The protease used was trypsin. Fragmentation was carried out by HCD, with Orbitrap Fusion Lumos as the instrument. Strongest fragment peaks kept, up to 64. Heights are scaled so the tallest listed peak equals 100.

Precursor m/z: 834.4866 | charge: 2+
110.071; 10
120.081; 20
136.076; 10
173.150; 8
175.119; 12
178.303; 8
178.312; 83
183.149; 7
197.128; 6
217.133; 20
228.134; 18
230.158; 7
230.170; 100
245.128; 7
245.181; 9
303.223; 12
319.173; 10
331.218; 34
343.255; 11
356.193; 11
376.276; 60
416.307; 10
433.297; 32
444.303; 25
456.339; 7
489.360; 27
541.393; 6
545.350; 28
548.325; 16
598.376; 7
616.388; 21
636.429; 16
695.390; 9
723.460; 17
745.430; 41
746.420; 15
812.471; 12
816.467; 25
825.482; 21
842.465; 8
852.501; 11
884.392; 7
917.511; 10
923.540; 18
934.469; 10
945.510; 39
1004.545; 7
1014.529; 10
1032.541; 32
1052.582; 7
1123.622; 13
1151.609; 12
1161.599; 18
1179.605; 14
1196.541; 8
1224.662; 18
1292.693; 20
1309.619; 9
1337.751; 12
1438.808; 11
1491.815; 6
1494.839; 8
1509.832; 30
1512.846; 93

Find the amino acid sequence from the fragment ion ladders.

Converting the precursor at m/z 834.4866 (2+) to neutral mass gives 1666.959 Da.

The y series is read from the C-terminus and starts from water plus a proton (19.018):
y1 376.276: +357.258 = K(+229.16)
y2 489.360: +113.084 = L/I
y3 636.429: +147.069 = F
y4 723.460: +87.031 = S
y5 852.501: +129.041 = E
y6 923.540: +71.039 = A
y7 1052.582: +129.042 = E
y8 1123.622: +71.040 = A
y9 1224.662: +101.040 = T
y10 1337.751: +113.089 = L/I
From the end of the y ladder to the whole peptide (MH+): 330.21 = T with the terminal +229.16

b series, N-terminal end first, starting from the mass of a proton (1.007):
b1 331.218: +330.211 = T with the terminal +229.16
b2 444.303: +113.085 = L/I
b3 545.350: +101.047 = T
b4 616.388: +71.038 = A
b5 745.430: +129.042 = E
b6 816.467: +71.037 = A
b7 945.510: +129.043 = E
b8 1032.541: +87.031 = S
b9 1179.605: +147.064 = F
b10 1292.693: +113.088 = L/I
Final b -> MH+ less water: 357.26 = K(+229.16)

The spectrum matches (tmt)-TLTAEAESFLK(tmt), whose calculated mass is 1666.955 Da. Caveat: nothing in these steps tells L from I.

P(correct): 99%
Annotation: 120.081: Imm-F, 230.170: intact tag, 303.223: a1, 331.218: b1, 376.276: y1, 416.307: a2, 444.303: b2, 489.360: y2, 545.350: b3, 598.376: b4-H2O, 616.388: b4, 636.429: y3, 723.460: y4, 745.430: b5, 816.467: b6, 825.482: precursor-H2O²⁺, 852.501: y5, 917.511: a7, 923.540: y6, 945.510: b7, 1004.545: a8, 1014.529: b8-H2O, 1032.541: b8, 1052.582: y7, 1123.622: y8, 1151.609: a9, 1161.599: b9-H2O, 1179.605: b9, 1224.662: y9, 1292.693: b10, 1337.751: y10